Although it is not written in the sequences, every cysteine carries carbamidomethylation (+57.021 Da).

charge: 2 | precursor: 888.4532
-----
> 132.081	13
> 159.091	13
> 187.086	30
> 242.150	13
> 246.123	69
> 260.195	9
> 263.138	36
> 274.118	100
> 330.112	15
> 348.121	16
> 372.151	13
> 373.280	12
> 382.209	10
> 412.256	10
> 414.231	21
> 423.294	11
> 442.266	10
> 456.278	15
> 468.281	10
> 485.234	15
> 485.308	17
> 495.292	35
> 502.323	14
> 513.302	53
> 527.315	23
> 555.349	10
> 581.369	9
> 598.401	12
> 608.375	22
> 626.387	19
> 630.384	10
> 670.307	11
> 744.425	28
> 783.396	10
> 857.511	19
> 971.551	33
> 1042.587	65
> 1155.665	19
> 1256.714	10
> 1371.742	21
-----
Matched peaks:
260.195 → y(2)
373.280 → y(3)
502.323 → y(4)
630.384 → y(5)
744.425 → y(6)
857.511 → y(7)
971.551 → y(8)
1042.587 → y(9)
1155.665 → y(10)
1256.714 → y(11)
1371.742 → y(12)
274.118 → b(2)
246.123 → a(2)
330.112 → MDT-H2O internal
348.121 → MDT internal
372.151 → NQE internal
412.256 → IANI internal
485.234 → INQE internal
159.091 → immonium W
Proposed sequence: SWMDTIANINQELIK - 99%
Modifications: none
Chemical formula: C78H126N20O25S
Calculated monoisotopic mass: 1774.8924 Da
Explained intensity: 56%
Bond coverage: 12 of 14
Order taken from the database: S1-W2, I14-K15

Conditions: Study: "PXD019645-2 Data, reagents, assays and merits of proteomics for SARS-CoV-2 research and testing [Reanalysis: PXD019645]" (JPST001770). Cleavage enzyme: trypsin. The peptides were measured on Orbitrap Fusion Lumos.